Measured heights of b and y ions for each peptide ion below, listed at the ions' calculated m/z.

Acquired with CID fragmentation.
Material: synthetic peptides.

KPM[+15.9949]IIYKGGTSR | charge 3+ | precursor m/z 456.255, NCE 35
175.1190: 0.08 [y1]; 226.1550: 0.02 [b2]; 243.6409: 0.01 [b4++]; 262.1510: 0.02 [y2]; 303.1719: 0.10 [y6++]
363.1987: 0.03 [y3]; 373.1904: 0.02 [b3]; 381.7146: 0.04 [b6++]; 384.7036: 0.22 [y7++]; 420.2201: 0.16 [y4]
441.2456: 0.08 [y8++]; 445.7621: 0.12 [b7++]; 474.2728: 0.03 [b8++]; 477.2416: 1.00 [y5]; 486.2745: 0.04 [b4]
497.7876: 0.05 [y9++]; 553.3074: 0.02 [b10++]; 571.3054: 0.10 [y10++]; 596.8234: 0.04 [b11++]; 599.3585: 0.16 [b5]
605.3365: 0.11 [y6]; 619.8317: 0.58 [y11++]; 762.4219: 0.27 [b6]; 768.3999: 0.04 [y7]; 881.4839: 0.01 [y8]
890.5168: 0.02 [b7]; 994.5680: 0.01 [y9]

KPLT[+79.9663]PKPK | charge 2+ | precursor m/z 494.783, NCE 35
147.1128: 0.09 [y1]; 226.1550: 1.00 [b2]; 235.1603: 0.07 [y4++]; 244.1656: 0.80 [y2]; 260.6302: 0.07 [b4++]
309.1566: 0.33 [b5++]; 325.6673: 0.05 [y5++]; 339.2391: 0.13 [b3]; 372.2605: 0.20 [y3]; 373.2040: 0.27 [b6++]
382.2093: 0.39 [y6++]; 421.7304: 0.32 [b7++]; 430.7357: 0.66 [y7++]; 469.3133: 0.80 [y4]; 520.2531: 0.21 [b4]
617.3058: 0.13 [b5]; 650.3273: 0.21 [y5]; 745.4008: 0.99 [b6]; 763.4114: 0.36 [y6]; 842.4536: 0.20 [b7]
860.4641: 0.52 [y7]

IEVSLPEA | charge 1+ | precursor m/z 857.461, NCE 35
243.1339: 0.04 [b2]; 316.1503: 0.48 [y3]; 342.2024: 0.06 [b3]; 429.2344: 0.17 [y4]; 516.2664: 0.08 [y5]
542.3184: 1.00 [b5]; 615.3348: 0.08 [y6]; 639.3712: 0.03 [b6]; 768.4138: 0.17 [b7]

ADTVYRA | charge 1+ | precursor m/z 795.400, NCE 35
508.2878: 0.01 [y4]; 550.2507: 0.01 [b5]; 609.3355: 1.00 [y5]; 706.3519: 0.07 [b6]; 724.3624: 0.16 [y6]

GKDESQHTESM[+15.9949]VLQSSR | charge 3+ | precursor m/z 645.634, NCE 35
186.1237: 0.03 [b2]; 262.1510: 0.04 [y2]; 301.1506: 0.04 [b3]; 349.1830: 0.14 [y3]; 391.6750: 0.06 [b7++]
418.7184: 0.01 [y7++]; 430.1932: 0.04 [b4]; 442.1989: 0.08 [b8++]; 462.2344: 0.03 [y8++]; 477.2416: 0.32 [y4]
506.7202: 0.16 [b9++]; 517.2253: 0.02 [b5]; 550.2361: 0.04 [b10++]; 577.2795: 0.08 [y10++]; 590.3256: 0.50 [y5]
623.7538: 0.14 [b11++]; 673.2881: 0.34 [b12++]; 689.3940: 0.24 [y6]; 709.8383: 0.01 [y12++]; 729.8301: 0.29 [b13++]
753.3543: 0.21 [y13++]; 782.3428: 0.12 [b7]; 793.8594: 0.13 [b14++]; 817.8755: 0.22 [y14++]; 836.4294: 0.12 [y7]
837.3754: 0.07 [b15++]; 875.3890: 1.00 [y15++]; 880.8914: 0.03 [b16++]; 883.3904: 0.02 [b8]; 923.4615: 0.20 [y8]
1012.4330: 0.06 [b9]; 1052.5040: 0.08 [y9]; 1099.4651: 0.01 [b10]; 1153.5518: 0.06 [y10]

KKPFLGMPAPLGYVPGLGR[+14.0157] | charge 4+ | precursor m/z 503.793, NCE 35
257.1972: 0.33 [b2]; 306.6950: 0.02 [y6++]; 359.2401: 0.01 [y3]; 401.7358: 0.02 [b7++]; 413.2424: 0.01 [b12+++]
416.2616: 0.05 [y4]; 416.7374: 0.01 [y8++]; 467.5968: 0.24 [b13+++]; 485.7808: 0.06 [b9++]; 513.3143: 0.58 [y5]
532.9705: 0.01 [b15+++]; 589.6724: 0.02 [b17+++]; 590.8492: 0.02 [b11++]; 612.3828: 0.01 [y6]; 619.3599: 0.09 [b12++]
700.8916: 1.00 [b13++]; 750.4258: 0.39 [b14++]

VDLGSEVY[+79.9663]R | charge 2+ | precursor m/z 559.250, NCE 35
175.1190: 0.01 [y1]; 215.1026: 0.09 [b2]; 328.1867: 0.11 [b3]; 367.1495: 0.04 [y5++]; 385.2082: 0.10 [b4]
418.1486: 0.22 [y2]; 452.2022: 1.00 [y7++]; 472.2402: 0.09 [b5]; 509.7157: 0.08 [y8++]; 517.2170: 0.24 [y3]
601.2828: 0.10 [b6]; 646.2596: 0.14 [y4]; 700.3512: 0.10 [b7]; 733.2916: 0.32 [y5]; 790.3131: 0.76 [y6]
903.3972: 0.28 [y7]; 943.3809: 0.02 [b8]; 1018.4241: 0.06 [y8]

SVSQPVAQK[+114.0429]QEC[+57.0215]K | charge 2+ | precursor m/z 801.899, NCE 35
274.1397: 0.01 [b3]; 307.1435: 0.06 [y2]; 402.1983: 0.04 [b4]; 436.1860: 0.06 [y3]; 499.2511: 0.01 [b5]
503.2427: 0.03 [y7++]; 564.2446: 0.11 [y4]; 598.3195: 0.05 [b6]; 601.3033: 0.79 [y9++]; 665.3326: 0.09 [y10++]
669.3566: 0.04 [b7]; 708.8486: 0.71 [y11++]; 728.8461: 0.01 [b12++]; 758.3828: 0.02 [y12++]; 806.3825: 0.03 [y5]
934.4411: 0.19 [y6]; 1005.4782: 0.44 [y7]; 1039.5531: 0.06 [b9]; 1104.5466: 0.06 [y8]; 1167.6117: 0.06 [b10]
1201.5994: 1.00 [y9]; 1296.6543: 0.06 [b11]; 1329.6580: 0.01 [y10]; 1416.6899: 0.03 [y11]; 1456.6849: 0.03 [b12]

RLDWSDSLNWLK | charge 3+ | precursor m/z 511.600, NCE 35
147.1128: 0.03 [y1]; 260.1969: 0.10 [y2]; 270.1924: 0.03 [b2]; 280.6632: 0.02 [y4++]; 286.1530: 0.10 [b4++]
329.6690: 0.13 [b5++]; 337.2052: 0.06 [y5++]; 380.7213: 0.19 [y6++]; 385.2194: 0.16 [b3]; 387.1825: 0.27 [b6++]
430.6985: 0.28 [b7++]; 438.2347: 0.18 [y7++]; 446.2762: 0.14 [y3]; 481.7507: 0.11 [y8++]; 487.2405: 0.44 [b8++]
544.2620: 0.14 [b9++]; 560.3191: 1.00 [y4]; 571.2987: 0.19 [b4]; 574.7904: 0.11 [y9++]; 632.3038: 0.02 [y10++]
637.3016: 0.34 [b10++]; 658.3307: 0.26 [b5]; 673.4032: 0.25 [y5]; 693.8437: 0.59 [b11++]; 760.4352: 0.22 [y6]
773.3577: 0.18 [b6]; 860.3897: 0.11 [b7]; 875.4622: 0.15 [y7]; 973.4738: 0.01 [b8]